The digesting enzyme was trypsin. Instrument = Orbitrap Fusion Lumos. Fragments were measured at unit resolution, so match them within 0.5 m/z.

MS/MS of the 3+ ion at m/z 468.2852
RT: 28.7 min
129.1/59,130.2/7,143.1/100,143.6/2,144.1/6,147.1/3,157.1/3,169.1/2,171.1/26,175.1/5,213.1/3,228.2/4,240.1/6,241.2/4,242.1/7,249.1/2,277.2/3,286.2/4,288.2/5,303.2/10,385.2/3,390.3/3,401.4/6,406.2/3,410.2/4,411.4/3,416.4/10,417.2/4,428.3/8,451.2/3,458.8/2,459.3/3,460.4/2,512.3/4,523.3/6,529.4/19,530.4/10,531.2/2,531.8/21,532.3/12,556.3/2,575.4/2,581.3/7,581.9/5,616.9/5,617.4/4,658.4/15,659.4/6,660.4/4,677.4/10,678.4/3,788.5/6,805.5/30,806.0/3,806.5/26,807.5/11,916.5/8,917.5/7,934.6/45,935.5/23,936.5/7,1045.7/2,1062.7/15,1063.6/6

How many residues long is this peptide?
Peptide length = 12 residues.

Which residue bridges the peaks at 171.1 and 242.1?
The gap is 71.0, which matches alanine (A), residue mass 71.0.

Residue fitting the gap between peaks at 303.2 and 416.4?
The gap is 113.2, which matches leucine or isoleucine (L/I), residue mass 113.1.

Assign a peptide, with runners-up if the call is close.
GLAVKEFELIRK
How sure: near certain
Also possible: none in contention

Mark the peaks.
y(1)-H2O 129.1, a(2) 143.1, y(1) 147.1, b(2) 171.1, b(3) 242.1, y(2)-NH3 286.2, y(2) 303.2, y(3) 416.4, y(4)-NH3 512.3, y(4) 529.4, y(8)++ 531.8, y(10)++ 616.9, y(5) 658.4, y(5) 13C 659.4, y(6)-NH3 788.5, y(6) 805.5, y(7)-H2O 916.5, y(7) 934.6, y(7) 13C 935.5, y(8) 1062.7, y(8) 13C 1063.6